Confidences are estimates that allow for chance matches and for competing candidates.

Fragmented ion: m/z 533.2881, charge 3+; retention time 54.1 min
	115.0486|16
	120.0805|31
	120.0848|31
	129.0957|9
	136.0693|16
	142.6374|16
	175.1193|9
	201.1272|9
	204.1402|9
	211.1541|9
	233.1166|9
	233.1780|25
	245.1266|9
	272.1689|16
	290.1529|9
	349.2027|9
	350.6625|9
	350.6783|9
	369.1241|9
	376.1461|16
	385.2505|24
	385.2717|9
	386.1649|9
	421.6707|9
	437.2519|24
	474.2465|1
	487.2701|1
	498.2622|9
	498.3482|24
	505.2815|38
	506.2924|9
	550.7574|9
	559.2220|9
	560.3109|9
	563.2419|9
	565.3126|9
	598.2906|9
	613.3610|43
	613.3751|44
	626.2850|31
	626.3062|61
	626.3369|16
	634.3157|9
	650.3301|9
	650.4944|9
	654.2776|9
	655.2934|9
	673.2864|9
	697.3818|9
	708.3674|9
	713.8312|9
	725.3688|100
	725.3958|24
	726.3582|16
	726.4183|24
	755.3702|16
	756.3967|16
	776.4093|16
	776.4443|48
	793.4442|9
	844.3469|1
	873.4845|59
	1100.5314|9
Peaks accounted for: y1 +R 175.1193 | y2 +P 272.1689 | y3 +L 385.2505 | y4 +L 498.3482 | y5 +D 613.3610 | y6 +Y 776.4443 | y7 +P 873.4845 | y7²⁺ 437.2519 | b4 626.3062 | b5 +V 725.3688 | b8 +PYD 1100.5314 | b8²⁺ 550.7574 | b5-NH3 708.3674 | b9-H2O²⁺ 598.2906 | a5 697.3818 | internal PYD 376.1461
Candidate: [Delta:H(2)C(2)]-QRWEVPYDLLPR
P(correct): 70%
Lower-ranked matches: another sequence or form (30%)

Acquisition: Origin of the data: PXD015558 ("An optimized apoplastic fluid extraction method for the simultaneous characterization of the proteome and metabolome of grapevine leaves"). The sample material stems from Vitis vinifera. Sample details: material: leaf apoplastic fluid; extract: apoplastic proteins, methanol/ammonium acetate precipitated, in-gel trypsin digest. Protein digestion was performed with trypsin. Analysis was carried out on TripleTOF 6600.